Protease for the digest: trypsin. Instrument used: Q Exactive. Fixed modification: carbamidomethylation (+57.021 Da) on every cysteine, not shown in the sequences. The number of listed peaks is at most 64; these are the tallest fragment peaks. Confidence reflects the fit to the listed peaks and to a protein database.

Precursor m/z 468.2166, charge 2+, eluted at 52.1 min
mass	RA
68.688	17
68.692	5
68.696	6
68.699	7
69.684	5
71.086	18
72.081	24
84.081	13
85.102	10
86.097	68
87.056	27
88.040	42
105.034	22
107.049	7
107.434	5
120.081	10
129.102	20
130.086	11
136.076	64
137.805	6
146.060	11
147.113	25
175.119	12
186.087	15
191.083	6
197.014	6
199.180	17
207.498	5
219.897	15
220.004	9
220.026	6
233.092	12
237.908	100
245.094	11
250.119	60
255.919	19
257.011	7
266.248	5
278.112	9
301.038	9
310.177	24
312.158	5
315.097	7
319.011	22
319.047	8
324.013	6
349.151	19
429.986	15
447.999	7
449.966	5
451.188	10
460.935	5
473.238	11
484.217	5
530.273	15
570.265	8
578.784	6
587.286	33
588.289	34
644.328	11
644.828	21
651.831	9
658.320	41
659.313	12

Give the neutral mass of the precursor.
Result 934.419 Da; calc: (m/z − 1.00728) × 2.

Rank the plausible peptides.
NYANYYK (0.95)

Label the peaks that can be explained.
mz,ion
147.11,y1
310.18,y2
473.24,y3
587.29,y4
658.32,y5
278.11,b2
349.15,b3
129.10,y1-H2O
130.09,y1-NH3
87.06,a1
250.12,a2
84.08,immonium K-NH3
136.08,immonium Y

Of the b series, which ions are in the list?
b2 and b3.

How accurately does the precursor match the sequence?
theoretical_mz=468.2165; error=+0.2 ppm.